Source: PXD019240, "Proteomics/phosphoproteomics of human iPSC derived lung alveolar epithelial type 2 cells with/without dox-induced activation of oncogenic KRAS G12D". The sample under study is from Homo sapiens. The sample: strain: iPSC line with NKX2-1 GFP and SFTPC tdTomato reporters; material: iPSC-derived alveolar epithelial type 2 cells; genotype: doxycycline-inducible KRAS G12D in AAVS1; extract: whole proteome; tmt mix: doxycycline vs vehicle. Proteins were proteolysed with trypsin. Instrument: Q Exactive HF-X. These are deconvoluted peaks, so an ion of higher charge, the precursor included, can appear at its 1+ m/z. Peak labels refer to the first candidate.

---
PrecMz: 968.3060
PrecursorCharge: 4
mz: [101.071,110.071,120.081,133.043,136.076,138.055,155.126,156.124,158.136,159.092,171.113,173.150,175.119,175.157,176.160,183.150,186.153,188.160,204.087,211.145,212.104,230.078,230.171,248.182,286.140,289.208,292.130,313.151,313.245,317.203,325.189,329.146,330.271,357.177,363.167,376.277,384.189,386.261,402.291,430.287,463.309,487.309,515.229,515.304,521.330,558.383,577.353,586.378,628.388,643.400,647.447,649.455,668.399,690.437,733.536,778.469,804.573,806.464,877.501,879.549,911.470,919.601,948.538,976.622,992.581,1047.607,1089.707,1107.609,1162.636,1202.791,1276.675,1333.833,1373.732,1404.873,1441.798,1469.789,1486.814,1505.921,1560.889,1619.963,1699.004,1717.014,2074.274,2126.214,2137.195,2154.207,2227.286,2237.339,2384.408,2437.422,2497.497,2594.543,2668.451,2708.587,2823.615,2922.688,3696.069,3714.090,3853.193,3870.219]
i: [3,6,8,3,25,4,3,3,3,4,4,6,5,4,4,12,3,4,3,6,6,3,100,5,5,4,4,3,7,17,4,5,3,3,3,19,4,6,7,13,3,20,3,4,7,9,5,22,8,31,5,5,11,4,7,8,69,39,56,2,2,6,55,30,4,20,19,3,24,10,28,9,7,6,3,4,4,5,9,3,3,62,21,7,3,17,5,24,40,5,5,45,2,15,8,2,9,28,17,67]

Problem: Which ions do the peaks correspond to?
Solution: y(1) 376.277, y(2) 733.536, y(3) 804.573, y(4) 919.601, y(5) 976.622, y(6) 1089.707, y(7) 1202.791, y(8) 1333.833, y(9) 1404.873, y(10) 1505.921, y(11) 1619.963, y(12) 1717.014, y(13) 2074.274, y(14) 2237.339, y(15) 2384.408, y(16) 2497.497, y(17) 2594.543, y(18) 2708.587, y(19) 2823.615, y(20) 2922.688, b(1) 317.203, b(2) 430.287, b(3) 487.309, b(4) 586.378, b(5) 643.400, b(6) 806.464, b(7) 877.501, b(8) 948.538, b(9) 1047.607, b(10) 1162.636, b(11) 1276.675, b(12) 1373.732, b(13) 1486.814, b(16) 2154.207, b(21) 2668.451, y(12)-18 1699.004, b(13)-17 1469.789, b(16)-17 2137.195, a(1) 289.208, a(2) 402.291, a(4) 558.383, a(6) 778.469, a(16) 2126.214, parent 3870.219, internal LG 171.113, internal PI-28 183.150, internal PI 211.145, internal NP 212.104, internal DN 230.078, internal AVD 286.140, internal GYA 292.130, internal PNT 313.151, internal NPI 325.189, internal VDN 329.146, internal AAVD 357.177, internal GYAA 363.167, internal PNTA 384.189, internal PNTAM 515.229, internal YK[TMT6plex] 521.330, internal FYK[TMT6plex] 668.399, Imm-F 120.081, Imm-Y 136.076, cleaved tag 230.171

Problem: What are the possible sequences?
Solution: [TMT6plex]-SLGVGYAAVDNPIFYK[TMT6plex]PNTAMLLGDAK[TMT6plex]K[TMT6plex], 0.99

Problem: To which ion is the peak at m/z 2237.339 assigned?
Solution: The m/z 2237.339 peak is y(14), meaning the last 14 residues (YKPNTAMLLGDAKK), charge 1+.

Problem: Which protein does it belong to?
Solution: NAD(P) transhydrogenase, mitochondrial (NNT, Q13423), residues 1044 to 1071.

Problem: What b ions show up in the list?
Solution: b1, b2, b3, b4, b5, b6, b7, b8, b9, b10, b11, b12, b13, b16 and b21.